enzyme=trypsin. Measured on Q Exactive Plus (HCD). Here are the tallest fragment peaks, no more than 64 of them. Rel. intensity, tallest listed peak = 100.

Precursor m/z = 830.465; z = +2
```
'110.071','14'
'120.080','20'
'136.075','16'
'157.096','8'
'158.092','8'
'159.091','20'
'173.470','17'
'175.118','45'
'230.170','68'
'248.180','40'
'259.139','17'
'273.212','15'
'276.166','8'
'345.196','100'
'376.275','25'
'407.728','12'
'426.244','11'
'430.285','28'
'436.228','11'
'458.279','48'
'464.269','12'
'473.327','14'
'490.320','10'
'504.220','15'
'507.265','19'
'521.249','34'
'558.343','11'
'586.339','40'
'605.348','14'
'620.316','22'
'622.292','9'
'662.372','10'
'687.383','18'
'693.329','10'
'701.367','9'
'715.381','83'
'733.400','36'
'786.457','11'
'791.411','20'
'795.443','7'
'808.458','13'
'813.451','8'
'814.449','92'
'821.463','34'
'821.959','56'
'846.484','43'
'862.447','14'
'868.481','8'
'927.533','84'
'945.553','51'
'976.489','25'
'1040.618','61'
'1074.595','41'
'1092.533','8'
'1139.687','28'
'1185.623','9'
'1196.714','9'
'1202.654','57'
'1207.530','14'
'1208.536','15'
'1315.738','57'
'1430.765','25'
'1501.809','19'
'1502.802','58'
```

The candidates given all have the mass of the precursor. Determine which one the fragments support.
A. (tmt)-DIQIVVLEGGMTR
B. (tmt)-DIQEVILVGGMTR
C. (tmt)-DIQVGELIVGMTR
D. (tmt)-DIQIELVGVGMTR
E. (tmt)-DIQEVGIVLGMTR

B; (tmt)-DIQEVILVGGMTR. Counting the matched b and y ions gives 12 for A, 19 for B, 9 for C, 11 for D and 13 for E.

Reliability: confident
Fragment assignments: {"b1": 345.196, "b5": 814.449, "b6": 927.533, "b4": 715.381, "whole tag": 230.170, "b7": 1040.618, "y12": 1315.738, "y11": 1202.654, "precursor-NH3²⁺": 821.959, "y9": 945.553, "b2": 458.279, "y1": 175.118, "y8": 846.484, "y10": 1074.595, "b3": 586.339, "y7": 733.400, "precursor-H2O²⁺": 821.463, "y5": 521.249, "b8": 1139.687, "a2": 430.285, "y6": 620.316, "a4": 687.383, "y2-NH3": 259.139, "y5-NH3": 504.220, "a3": 558.343, "a5": 786.457, "b9": 1196.714, "y11-NH3": 1185.623, "y2": 276.166, "y1-NH3": 158.092, "int. VG": 157.096}